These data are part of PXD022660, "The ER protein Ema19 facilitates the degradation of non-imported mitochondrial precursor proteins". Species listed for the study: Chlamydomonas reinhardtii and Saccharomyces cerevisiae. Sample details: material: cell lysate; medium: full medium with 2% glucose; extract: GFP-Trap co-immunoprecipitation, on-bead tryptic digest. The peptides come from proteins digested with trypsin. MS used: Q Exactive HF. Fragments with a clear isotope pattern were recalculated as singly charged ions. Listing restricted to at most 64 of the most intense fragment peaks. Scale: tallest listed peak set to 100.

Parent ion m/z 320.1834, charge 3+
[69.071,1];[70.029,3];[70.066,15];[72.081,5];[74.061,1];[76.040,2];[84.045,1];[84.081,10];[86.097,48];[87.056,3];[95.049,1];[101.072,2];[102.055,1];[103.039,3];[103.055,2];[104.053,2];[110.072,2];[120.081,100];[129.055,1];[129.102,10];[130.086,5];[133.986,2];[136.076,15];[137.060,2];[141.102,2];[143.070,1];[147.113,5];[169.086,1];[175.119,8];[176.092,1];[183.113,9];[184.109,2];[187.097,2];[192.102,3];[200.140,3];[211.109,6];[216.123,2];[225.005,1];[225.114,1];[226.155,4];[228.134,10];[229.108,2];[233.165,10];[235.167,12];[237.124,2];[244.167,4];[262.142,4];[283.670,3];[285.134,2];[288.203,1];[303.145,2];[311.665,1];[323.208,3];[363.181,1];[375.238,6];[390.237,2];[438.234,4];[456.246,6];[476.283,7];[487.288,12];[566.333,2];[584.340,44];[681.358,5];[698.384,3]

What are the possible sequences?
1. FINPPKDK | 0.99

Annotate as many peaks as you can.
70.066 immonium P; 74.061 y1++; 84.081 immonium K-NH3; 86.097 immonium L/I; 87.056 immonium N; 120.081 immonium F; 129.102 y1-H2O+; 130.086 y1-NH3+; 147.113 y1+; 200.140 int IN-CO; 226.155 int PK; 228.134 int IN; 233.165 a2+; 262.142 y2+; 283.670 y5-H2O++; 323.208 int PPK; 390.237 y3+; 438.234 int PPKD; 487.288 y4+; 566.333 y5-H2O+; 584.340 y5+; 681.358 y6-NH3+; 698.384 y6+